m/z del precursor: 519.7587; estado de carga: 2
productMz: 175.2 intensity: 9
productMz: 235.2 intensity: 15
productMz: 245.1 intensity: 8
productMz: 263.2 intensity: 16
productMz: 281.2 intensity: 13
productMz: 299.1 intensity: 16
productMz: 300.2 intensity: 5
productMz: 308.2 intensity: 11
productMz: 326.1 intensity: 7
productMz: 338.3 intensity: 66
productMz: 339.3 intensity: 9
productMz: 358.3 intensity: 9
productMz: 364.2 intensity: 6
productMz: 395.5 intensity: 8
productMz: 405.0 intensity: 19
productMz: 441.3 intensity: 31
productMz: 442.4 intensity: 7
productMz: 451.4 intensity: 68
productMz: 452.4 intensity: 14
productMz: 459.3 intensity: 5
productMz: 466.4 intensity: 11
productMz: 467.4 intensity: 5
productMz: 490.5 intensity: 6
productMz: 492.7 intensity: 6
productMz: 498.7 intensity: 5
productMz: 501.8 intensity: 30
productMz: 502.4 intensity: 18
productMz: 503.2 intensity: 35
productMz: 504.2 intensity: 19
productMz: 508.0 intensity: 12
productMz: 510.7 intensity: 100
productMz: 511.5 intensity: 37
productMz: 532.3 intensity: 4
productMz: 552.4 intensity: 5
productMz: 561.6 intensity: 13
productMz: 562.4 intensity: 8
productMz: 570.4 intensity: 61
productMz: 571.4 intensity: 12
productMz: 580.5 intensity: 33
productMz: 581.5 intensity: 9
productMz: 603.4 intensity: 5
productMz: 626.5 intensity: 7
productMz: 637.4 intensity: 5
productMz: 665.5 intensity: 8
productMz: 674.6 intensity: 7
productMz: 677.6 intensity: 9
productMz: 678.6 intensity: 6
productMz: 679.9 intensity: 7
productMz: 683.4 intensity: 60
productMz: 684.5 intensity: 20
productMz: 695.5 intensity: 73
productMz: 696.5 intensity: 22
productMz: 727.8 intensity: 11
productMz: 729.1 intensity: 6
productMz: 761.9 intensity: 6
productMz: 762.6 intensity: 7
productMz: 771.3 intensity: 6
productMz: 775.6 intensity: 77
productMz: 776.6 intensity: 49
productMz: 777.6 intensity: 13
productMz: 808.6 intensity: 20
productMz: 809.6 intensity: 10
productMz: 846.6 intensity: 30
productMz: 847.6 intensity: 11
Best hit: ETIDELYR
Confidence: 99%
Elemental formula: C45H71N11O17 | Monoisotopic mass: 1037.5029 Da | Intensity explained: 54% | Backbone bonds with an ion: 6 of 7 | Source protein: Long-chain-fatty-acid--CoA ligase (SELMODRAFT_442966, D8RXJ0) | Location: 646-653 | Taxon: Selaginella moellendorffii | Stretches of unproven order: E1-T2
Ion assignments:
m/z 175.2: y1
m/z 338.3: y2
m/z 451.4: y3
m/z 580.5: y4
m/z 695.5: y5
m/z 808.6: y6
m/z 405.0: y6++
m/z 459.3: b4
m/z 441.3: b4-H2O
m/z 570.4: b5-H2O
m/z 683.4: b6-H2O
m/z 846.6: b7-H2O
m/z 510.7: p-H2O++
m/z 452.4: y3 iso1
m/z 571.4: b5-H2O iso1
m/z 581.5: y4 iso1
m/z 684.5: b6-H2O iso1
m/z 696.5: y5 iso1
m/z 809.6: y6 iso1
m/z 847.6: b7-H2O iso1

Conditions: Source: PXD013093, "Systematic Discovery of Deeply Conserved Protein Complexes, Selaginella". Sample: Selaginella moellendorffii. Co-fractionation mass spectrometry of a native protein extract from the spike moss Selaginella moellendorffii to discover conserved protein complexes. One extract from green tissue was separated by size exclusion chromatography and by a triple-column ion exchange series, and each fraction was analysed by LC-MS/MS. Sample details: run type: fraction series; material: green tissue; extract: native protein extract, size exclusion chromatography; fraction: SEC fraction 04. Protease: trypsin. MS used: Orbitrap Fusion Lumos. Fragments were measured at unit resolution, so match them within 0.5 m/z.